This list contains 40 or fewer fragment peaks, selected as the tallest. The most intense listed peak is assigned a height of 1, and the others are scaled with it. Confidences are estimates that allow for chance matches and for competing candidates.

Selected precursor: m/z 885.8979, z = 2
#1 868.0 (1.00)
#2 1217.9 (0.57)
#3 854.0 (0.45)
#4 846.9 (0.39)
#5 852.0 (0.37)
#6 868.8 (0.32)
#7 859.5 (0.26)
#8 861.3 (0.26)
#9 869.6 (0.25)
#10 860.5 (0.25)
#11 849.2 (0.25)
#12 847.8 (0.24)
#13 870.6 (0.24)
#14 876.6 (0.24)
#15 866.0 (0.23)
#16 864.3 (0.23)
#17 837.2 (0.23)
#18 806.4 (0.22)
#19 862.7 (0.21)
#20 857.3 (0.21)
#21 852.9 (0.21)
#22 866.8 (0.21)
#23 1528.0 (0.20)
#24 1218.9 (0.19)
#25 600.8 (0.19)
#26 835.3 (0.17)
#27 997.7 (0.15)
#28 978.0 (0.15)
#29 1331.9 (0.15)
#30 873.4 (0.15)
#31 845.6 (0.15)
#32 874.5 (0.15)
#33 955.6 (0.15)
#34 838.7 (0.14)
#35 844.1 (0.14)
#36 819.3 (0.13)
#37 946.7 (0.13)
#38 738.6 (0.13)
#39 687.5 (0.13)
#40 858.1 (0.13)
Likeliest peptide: M[+15.9949]YENPSSSTASDIQPK (almost certain, 99%)
Calculated mass: 1769.7778 Da | Mass error: +1.9 ppm | Share of listed intensity explained: 18% | Backbone bonds with an ion: 7 of 15 | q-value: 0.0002 | Precursor neutral mass: 1769.781 Da | Residues whose order the peaks leave open: M1-E3, P5-S6, T9-A10, S11-Q14, P15-K16
Matched peaks:
y6 687.5
b6 738.6
y8 859.5
y9 946.7
y12 1217.9
y12 isotope 1218.9
y13 1331.9
b14 1528.0

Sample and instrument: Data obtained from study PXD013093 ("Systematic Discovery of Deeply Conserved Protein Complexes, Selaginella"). The material is from Selaginella moellendorffii. Digestion: trypsin. Spectra from Orbitrap Fusion Lumos. The fragment scans are low resolution (about ±0.5 m/z).